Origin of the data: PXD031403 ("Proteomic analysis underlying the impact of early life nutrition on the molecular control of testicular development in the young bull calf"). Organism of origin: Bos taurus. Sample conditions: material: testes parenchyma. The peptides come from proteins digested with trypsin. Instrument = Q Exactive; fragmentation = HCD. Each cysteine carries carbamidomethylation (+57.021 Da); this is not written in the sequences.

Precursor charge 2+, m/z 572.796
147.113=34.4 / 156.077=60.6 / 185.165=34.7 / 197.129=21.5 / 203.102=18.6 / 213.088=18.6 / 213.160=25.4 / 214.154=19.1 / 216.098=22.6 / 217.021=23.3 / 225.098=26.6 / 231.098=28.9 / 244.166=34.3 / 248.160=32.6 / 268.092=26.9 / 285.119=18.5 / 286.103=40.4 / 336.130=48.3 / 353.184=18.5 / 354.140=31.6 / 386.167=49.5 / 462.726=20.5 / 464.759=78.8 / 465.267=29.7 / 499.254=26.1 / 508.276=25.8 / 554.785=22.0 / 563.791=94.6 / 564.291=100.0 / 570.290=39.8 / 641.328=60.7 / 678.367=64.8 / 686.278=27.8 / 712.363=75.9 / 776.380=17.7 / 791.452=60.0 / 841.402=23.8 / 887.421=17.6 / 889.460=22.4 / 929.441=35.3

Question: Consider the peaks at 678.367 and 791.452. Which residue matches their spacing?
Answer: With a residue mass of 113.084, leucine or isoleucine (L/I) matches the gap of 113.085.

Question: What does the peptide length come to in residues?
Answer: Residues: 10.

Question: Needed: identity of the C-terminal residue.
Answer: K (lysine).

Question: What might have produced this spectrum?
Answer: ESHLSELTTK (confidence 0.99)

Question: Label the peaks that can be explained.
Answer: 147.11 (y1) | 248.16 (y2) | 336.13 (b3-H2O) | 354.14 (b3) | 464.76 (y8²⁺) | 508.28 (y9²⁺) | 563.79 (prec-H2O²⁺) | 564.29 (prec-H2O²⁺ iso1) | 678.37 (y6) | 791.45 (y7)

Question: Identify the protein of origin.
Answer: Golgin A4 (GOLGA4, A0A3Q1N365), residues 1719 to 1728.